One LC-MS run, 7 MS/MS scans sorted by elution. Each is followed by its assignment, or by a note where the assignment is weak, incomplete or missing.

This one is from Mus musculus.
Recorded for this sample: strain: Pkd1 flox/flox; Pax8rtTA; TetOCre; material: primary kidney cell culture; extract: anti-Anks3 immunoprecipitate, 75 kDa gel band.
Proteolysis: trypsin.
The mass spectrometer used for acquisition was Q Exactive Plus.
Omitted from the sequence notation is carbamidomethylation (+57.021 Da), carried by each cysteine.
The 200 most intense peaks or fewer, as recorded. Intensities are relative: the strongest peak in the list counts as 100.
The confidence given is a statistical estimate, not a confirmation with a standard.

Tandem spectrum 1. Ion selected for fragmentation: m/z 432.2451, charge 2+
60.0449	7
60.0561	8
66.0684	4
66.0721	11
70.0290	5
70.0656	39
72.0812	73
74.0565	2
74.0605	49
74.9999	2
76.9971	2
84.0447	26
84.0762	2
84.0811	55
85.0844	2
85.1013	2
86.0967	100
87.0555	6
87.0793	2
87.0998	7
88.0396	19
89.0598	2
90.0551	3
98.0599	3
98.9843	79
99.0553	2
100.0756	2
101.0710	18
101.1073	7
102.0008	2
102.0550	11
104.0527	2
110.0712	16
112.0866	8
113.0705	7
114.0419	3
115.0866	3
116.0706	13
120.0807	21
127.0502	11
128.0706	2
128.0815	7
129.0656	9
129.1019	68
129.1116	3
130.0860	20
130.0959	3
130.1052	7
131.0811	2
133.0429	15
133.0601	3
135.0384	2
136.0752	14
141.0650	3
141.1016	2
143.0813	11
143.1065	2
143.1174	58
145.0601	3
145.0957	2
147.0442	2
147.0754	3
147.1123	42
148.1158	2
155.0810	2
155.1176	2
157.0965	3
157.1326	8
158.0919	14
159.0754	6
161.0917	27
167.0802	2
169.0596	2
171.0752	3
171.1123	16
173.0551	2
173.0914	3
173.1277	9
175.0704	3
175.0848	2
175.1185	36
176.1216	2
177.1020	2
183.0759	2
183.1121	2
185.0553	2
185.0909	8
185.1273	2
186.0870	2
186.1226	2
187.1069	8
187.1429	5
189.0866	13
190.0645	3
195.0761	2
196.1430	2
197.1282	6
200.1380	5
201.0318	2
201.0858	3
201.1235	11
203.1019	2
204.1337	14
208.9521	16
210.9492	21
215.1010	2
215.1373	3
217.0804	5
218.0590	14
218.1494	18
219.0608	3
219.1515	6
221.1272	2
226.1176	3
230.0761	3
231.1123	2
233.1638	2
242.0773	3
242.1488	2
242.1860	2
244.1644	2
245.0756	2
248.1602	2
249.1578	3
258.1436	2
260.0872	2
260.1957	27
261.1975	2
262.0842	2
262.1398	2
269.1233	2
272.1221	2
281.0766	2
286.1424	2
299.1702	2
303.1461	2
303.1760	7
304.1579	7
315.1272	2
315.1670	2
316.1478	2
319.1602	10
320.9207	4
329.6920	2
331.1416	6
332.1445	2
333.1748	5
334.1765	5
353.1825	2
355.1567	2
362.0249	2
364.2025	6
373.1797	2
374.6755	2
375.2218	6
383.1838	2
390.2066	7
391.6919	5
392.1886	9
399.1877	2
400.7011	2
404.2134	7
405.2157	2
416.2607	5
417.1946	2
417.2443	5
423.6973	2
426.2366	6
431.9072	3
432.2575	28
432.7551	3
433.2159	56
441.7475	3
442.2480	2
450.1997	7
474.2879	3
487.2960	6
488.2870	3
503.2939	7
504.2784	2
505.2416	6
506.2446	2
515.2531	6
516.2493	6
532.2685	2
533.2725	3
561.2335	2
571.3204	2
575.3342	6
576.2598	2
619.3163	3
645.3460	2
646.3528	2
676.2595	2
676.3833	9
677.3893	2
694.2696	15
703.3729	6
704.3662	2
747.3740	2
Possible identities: not identified

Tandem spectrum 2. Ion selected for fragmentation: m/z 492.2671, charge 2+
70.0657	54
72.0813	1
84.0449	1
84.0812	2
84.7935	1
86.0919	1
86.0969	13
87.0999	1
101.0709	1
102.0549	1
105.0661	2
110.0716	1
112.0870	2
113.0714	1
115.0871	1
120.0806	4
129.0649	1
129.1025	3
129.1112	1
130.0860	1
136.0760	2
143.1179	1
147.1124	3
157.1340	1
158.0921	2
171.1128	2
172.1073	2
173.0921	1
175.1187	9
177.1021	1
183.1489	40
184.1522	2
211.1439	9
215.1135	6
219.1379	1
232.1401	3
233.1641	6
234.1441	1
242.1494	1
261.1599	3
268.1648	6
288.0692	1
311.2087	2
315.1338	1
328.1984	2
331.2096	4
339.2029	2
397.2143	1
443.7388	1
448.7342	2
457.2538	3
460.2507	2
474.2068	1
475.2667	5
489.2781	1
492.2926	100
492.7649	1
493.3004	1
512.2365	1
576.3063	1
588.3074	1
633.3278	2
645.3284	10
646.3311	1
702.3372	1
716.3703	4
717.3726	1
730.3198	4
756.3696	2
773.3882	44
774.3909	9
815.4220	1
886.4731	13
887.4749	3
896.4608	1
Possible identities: {"PLGAGQEVGR": "very likely, 90%"}
Elemental formula: C41H70N14O14
Fragment matches: y1 175.1187 | y2 232.1401 | y3 331.2096 | y4 460.2507 | y5 588.3074 | y6 645.3284 | y7 716.3703 | y8 773.3882 | y9 886.4731 | y9(2+) 443.7388 | b2 211.1439 | b3 268.1648 | b4 339.2029 | y1-NH3 158.0921 | y2-NH3 215.1135 | y8-NH3 756.3696 | a2 183.1489 | a4 311.2087 | GA internal 129.0649 | LG-CO internal 143.1179 | LG internal 171.1128 | LGA internal 242.1494 | imm(P) 70.0657 | imm(V) 72.0813 | imm(E-H2O) 84.0449 | imm(L/I) 86.0969 | imm(Q) 101.0709 | imm(E) 102.0549 | imm(R-NH3) 112.0870 | imm(L/I) M+1 87.0999 | a2 M+1 184.1522 | y6 M+1 646.3311 | y7 M+1 717.3726 | y8 M+1 774.3909 | y9 M+1 887.4749

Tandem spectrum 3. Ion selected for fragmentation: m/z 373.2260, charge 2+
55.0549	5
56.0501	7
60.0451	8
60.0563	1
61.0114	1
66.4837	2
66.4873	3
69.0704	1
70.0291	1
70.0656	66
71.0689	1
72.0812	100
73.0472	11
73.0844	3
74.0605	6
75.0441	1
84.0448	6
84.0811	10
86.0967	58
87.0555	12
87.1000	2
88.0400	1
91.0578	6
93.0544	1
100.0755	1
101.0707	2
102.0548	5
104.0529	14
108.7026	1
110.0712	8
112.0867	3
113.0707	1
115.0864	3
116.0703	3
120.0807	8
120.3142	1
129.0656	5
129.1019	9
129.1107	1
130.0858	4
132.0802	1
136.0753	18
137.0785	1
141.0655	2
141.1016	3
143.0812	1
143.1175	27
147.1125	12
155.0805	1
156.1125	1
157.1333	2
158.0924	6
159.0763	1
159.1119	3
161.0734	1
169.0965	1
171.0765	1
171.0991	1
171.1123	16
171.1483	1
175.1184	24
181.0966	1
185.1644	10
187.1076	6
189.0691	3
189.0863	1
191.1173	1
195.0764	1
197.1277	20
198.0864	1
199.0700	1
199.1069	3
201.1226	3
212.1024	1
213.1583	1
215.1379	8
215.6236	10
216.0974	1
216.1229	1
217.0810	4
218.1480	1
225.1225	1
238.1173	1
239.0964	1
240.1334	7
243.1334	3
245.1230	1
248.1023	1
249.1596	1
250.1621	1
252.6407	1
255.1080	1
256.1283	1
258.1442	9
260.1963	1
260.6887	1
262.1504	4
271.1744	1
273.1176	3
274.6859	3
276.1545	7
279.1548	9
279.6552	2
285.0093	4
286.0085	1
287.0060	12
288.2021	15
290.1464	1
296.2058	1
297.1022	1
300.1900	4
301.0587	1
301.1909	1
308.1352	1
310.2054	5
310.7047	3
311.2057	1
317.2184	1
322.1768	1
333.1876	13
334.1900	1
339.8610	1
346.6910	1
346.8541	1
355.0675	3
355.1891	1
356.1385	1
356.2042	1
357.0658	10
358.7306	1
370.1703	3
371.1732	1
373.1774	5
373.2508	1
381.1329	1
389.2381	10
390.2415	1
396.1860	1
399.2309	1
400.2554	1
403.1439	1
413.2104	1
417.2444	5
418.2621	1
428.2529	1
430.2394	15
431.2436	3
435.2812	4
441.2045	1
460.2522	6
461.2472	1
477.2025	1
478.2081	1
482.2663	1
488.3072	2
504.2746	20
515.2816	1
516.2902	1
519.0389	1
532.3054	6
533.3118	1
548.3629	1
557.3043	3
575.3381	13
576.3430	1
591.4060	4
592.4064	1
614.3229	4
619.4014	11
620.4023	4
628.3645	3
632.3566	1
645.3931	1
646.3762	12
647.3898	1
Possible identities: {"VASVLEK": "very likely, 95%"}
Elemental formula: C33H60N8O11
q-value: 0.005
Fragment matches: y1 147.1125 | y2 276.1545 | y3 389.2381 | y4 488.3072 | y5 575.3381 | y6 646.3762 | b2 171.1123 | b3 258.1442 | y1-H2O 129.1019 | y1-NH3 130.0858 | y6-H2O 628.3645 | b3-H2O 240.1334 | a2 143.1175 | SVL internal 300.1900 | imm(S) 60.0451 | imm(V) 72.0812 | imm(E-H2O) 84.0448 | imm(K-NH3) 84.0811 | imm(L/I) 86.0967 | imm(E) 102.0548 | imm(V) M+1 73.0844 | imm(L/I) M+1 87.1000 | SVL internal M+1 301.1909 | y3 M+1 390.2415 | y5 M+1 576.3430

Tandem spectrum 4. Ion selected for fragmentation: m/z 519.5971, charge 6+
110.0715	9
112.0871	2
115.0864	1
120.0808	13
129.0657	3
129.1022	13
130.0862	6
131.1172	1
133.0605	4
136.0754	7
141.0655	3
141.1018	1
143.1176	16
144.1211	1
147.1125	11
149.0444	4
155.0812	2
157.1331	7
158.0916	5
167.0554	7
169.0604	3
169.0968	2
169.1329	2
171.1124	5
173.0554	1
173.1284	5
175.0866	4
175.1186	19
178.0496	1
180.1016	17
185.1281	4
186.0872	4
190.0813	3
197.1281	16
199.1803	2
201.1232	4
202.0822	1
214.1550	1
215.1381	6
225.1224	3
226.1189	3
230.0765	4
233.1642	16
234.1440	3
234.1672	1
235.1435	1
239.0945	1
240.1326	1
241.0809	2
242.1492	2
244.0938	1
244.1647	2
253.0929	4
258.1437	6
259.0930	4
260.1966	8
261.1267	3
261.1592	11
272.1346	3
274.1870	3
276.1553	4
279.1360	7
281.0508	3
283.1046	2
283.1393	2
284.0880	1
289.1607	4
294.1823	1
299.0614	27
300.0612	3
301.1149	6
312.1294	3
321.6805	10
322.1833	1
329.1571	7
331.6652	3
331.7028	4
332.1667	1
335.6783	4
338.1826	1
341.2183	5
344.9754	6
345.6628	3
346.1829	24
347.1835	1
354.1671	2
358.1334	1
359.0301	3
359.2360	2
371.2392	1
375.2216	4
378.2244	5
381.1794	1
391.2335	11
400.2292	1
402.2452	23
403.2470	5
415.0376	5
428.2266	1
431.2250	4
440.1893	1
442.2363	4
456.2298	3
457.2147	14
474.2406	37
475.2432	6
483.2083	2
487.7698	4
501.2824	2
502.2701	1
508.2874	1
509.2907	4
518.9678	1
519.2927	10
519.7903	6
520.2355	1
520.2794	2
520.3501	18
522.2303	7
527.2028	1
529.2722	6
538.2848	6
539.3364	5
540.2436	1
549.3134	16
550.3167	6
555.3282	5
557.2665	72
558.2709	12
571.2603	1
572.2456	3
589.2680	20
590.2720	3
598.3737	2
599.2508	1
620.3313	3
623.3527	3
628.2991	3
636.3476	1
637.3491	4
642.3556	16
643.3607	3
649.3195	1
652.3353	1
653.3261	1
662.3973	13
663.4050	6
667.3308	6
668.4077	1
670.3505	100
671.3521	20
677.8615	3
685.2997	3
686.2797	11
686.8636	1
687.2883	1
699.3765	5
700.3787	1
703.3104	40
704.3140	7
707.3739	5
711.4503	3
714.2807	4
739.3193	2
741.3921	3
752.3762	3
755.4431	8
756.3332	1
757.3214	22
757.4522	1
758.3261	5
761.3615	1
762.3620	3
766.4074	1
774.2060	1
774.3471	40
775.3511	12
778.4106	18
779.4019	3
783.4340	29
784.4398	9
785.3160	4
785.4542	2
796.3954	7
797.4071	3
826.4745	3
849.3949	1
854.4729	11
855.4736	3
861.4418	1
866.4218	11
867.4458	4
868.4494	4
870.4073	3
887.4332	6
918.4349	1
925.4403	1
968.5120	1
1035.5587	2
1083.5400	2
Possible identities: no peptide assigned

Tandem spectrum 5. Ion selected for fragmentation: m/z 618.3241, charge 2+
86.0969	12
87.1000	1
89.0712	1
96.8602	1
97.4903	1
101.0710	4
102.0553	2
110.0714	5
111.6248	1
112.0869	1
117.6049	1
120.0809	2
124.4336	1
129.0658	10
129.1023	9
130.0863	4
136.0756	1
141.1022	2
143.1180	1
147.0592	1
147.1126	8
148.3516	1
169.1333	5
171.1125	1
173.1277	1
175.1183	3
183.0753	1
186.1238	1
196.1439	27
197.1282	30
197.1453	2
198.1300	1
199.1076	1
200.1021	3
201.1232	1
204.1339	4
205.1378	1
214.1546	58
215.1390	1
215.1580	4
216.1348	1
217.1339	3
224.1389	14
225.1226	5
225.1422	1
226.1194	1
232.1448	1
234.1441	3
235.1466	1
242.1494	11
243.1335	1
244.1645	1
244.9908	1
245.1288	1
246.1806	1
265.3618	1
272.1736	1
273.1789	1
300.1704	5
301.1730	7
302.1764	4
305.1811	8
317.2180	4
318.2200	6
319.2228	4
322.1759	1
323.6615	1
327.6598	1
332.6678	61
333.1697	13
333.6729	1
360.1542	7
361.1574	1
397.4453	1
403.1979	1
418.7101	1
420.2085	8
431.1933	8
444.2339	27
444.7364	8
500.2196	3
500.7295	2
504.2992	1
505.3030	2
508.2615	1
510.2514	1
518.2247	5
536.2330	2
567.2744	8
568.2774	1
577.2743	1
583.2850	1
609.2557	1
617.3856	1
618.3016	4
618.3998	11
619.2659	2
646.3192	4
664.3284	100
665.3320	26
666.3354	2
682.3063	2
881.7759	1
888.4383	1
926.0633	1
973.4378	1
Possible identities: no reliable match

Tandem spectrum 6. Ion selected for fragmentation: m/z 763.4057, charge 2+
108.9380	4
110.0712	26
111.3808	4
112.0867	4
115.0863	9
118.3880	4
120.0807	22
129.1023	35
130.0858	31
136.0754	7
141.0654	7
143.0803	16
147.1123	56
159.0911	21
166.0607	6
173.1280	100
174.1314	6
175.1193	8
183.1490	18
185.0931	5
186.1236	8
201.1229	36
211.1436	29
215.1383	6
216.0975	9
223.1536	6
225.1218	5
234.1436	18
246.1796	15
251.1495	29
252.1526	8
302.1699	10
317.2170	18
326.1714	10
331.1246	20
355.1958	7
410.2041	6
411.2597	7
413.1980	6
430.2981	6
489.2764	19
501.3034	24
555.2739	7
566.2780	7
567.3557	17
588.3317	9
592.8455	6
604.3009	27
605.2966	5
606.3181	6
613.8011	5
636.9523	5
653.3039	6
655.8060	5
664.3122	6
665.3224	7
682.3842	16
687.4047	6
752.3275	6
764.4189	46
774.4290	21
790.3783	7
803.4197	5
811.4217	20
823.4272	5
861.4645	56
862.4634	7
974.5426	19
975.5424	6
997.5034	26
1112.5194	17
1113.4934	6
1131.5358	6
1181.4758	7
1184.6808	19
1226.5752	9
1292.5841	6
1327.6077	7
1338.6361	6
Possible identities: no reliable match

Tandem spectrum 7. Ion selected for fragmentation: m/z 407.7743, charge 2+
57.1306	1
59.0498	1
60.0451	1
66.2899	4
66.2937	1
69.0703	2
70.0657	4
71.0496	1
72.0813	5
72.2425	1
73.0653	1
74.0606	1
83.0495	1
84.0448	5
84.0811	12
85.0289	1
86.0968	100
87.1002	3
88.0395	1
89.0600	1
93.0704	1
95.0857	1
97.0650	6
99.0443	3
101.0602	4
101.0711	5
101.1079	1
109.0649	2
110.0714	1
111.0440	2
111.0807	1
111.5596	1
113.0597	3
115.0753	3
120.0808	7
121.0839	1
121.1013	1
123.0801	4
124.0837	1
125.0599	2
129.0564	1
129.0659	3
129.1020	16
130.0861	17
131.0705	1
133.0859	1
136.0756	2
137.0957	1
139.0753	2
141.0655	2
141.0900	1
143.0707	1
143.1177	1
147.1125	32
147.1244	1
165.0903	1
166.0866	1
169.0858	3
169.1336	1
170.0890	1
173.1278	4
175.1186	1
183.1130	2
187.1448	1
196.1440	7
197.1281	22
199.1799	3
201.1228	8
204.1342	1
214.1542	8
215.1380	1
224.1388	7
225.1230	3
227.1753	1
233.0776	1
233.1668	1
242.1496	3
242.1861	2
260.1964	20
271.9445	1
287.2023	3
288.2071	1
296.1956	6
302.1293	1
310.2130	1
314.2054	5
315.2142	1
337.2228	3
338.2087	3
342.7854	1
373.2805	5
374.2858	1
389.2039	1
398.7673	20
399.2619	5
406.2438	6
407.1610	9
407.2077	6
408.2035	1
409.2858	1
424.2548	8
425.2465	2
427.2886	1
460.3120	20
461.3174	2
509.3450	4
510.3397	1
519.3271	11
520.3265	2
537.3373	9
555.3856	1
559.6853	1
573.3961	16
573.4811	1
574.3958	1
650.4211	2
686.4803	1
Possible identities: {"QLLSIIK": "very likely, 90%"}
Elemental formula: C38H71N9O10
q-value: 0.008
Fragment matches: y1 147.1125 | y2 260.1964 | y3 373.2805 | y4 460.3120 | y5 573.3961 | y5(2+) 287.2023 | y6 686.4803 | b2 242.1496 | y1-H2O 129.1020 | y1-NH3 130.0861 | y2-H2O 242.1861 | y5-H2O 555.3856 | b2-H2O 224.1388 | b2-NH3 225.1230 | b3-H2O 337.2228 | b3-NH3 338.2087 | b4-H2O 424.2548 | b5-H2O 537.3373 | b6-H2O 650.4211 | a1 101.0711 | a2 214.1542 | precursor-H2O(2+) 398.7673 | precursor-NH3(2+) 399.2619 | LS-CO internal 173.1278 | LS-H2O internal 183.1130 | LL-CO internal 199.1799 | LS internal 201.1228 | LL internal 227.1753 | LLS-H2O internal 296.1956 | LLS internal 314.2054 | LLSI internal 427.2886 | imm(S) 60.0451 | imm(Q-NH3) 84.0448 | imm(K-NH3) 84.0811 | imm(L/I) 86.0968 | imm(K) 101.1079 | imm(L/I) M+1 87.1002 | y3 M+1 374.2858 | y4 M+1 461.3174 | y5 M+1 574.3958